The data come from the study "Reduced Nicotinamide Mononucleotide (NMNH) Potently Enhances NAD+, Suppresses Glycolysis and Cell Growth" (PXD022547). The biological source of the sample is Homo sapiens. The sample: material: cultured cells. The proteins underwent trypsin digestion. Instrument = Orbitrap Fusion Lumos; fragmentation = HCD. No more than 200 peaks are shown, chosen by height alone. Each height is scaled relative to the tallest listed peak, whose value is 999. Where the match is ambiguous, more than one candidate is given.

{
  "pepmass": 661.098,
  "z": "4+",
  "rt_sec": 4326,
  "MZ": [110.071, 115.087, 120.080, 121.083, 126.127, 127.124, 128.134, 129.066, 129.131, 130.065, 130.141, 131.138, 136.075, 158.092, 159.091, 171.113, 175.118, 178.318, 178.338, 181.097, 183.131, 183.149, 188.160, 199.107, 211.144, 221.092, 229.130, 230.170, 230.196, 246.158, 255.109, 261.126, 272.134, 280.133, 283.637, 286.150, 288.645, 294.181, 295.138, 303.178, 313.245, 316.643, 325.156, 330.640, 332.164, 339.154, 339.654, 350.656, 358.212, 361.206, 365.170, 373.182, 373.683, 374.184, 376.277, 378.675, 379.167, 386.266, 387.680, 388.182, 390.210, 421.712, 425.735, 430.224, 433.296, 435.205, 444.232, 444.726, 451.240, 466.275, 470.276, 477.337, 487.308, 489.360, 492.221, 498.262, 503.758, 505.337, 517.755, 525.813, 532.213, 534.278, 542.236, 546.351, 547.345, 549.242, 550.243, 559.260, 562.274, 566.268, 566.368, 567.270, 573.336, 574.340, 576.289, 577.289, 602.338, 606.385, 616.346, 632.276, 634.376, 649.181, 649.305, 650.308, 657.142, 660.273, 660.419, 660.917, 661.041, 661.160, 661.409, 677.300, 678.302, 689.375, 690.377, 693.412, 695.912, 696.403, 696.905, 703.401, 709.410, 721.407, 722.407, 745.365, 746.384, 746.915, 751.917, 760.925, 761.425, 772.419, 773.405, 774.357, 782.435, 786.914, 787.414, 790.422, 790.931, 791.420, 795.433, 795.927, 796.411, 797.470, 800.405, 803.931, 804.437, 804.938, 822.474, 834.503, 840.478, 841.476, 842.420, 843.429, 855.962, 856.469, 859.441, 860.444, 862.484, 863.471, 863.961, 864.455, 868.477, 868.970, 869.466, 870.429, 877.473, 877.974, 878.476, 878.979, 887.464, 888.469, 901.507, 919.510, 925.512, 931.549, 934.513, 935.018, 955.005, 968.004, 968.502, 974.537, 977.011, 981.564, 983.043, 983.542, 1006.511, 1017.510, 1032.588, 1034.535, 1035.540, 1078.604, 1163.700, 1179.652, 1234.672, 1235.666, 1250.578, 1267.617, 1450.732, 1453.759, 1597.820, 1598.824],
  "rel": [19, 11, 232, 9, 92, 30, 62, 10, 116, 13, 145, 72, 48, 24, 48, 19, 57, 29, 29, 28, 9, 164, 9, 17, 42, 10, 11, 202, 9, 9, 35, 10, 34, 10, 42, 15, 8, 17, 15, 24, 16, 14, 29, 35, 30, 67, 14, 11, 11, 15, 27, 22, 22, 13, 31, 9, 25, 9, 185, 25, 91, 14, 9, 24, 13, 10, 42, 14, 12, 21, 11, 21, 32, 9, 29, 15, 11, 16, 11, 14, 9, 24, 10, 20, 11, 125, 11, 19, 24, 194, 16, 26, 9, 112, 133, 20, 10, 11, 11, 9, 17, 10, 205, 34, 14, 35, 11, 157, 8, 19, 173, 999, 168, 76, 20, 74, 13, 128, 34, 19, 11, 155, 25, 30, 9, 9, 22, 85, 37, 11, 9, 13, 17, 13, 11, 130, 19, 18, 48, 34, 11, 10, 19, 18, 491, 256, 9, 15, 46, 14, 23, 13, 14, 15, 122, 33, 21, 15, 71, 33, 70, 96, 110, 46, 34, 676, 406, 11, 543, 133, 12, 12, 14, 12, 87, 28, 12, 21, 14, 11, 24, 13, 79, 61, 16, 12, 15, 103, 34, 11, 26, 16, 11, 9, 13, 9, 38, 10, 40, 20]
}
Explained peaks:
175.118: y1 +R
246.158: y2 +A
303.178: y3 +G
390.210: y4 +S
576.289: y5 +W
288.645: y5 2+
689.375: y6 +L
790.422: y7 +T
1034.535: y9 +FP
696.403: y10 2+ +K(tmt)
760.925: y11 2+ +E
934.513: y14 2+ +LFS
983.043: y15 2+ +P
272.134: b2 +DR
492.221: b4 +YG
549.242: b5 +G
677.300: b6 +Q
339.154: b6 2+
774.357: b7 +P
387.680: b7 2+
517.755: b9 2+ +LF
1250.578: b11 +SE
977.011: b15 2+
158.092: y1-NH3
229.130: y2-NH3
286.150: y3-NH3
373.182: y4-NH3
559.260: y5-NH3
280.133: y5-NH3 2+
772.419: y7-H2O
1017.510: y9-NH3
751.917: y11-H2O 2+
795.433: y12-H2O 2+
868.970: y13-H2O 2+
925.512: y14-H2O 2+
974.537: y15-NH3 2+
255.109: b2-NH3
532.213: b5-NH3
330.640: b6-NH3 2+
378.675: b7-H2O 2+
379.167: b7-NH3 2+
968.004: b15-H2O 2+
649.305: a6
129.066: GA internal
171.113: PT-CO internal
181.097: PT-H2O internal
183.149: PL-CO internal
199.107: PT internal
211.144: PL internal
221.092: YG internal
358.212: PLF internal
477.337: K(tmt)F-CO internal
487.308: EK(tmt) internal
505.337: K(tmt)F internal
574.340: SEK(tmt) internal
634.376: EK(tmt)F internal
721.407: FSEK(tmt) internal
931.549: PLFSEK(tmt) internal
120.080: Imm-F
136.075: Imm-Y
159.091: Imm-W
230.170: intact tag
126.127: reporter ion
127.124: reporter ion
128.134: reporter ion
129.131: reporter ion
130.141: reporter ion
131.138: reporter ion
121.083: Imm-F 13C
339.654: b6 2+ 13C
388.182: b7 2+ 13C
550.243: b5 13C
577.289: y5 13C
650.308: a6 13C
678.302: b6 13C
690.377: y6 13C
696.905: y10 2+ 13C
722.407: FSEK(tmt) internal 13C
761.425: y11 2+ 13C
791.420: y7 13C
869.466: y13-H2O 2+ 13C
935.018: y14 2+ 13C
968.502: b15-H2O 2+ 13C
983.542: y15 2+ 13C
1035.540: y9 13C
First choice: DRYGGQPLFSEK(tmt)FPTLWSGAR (99%)
Chemical formula: C119[13C]4H182N31[15N]O33; Calculated mass: 2640.3652 Da; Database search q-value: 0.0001; Protein match: Heterogeneous nuclear ribonucleoprotein U-like protein 2 (HNRNPUL2, Q1KMD3); Position in protein: 262-282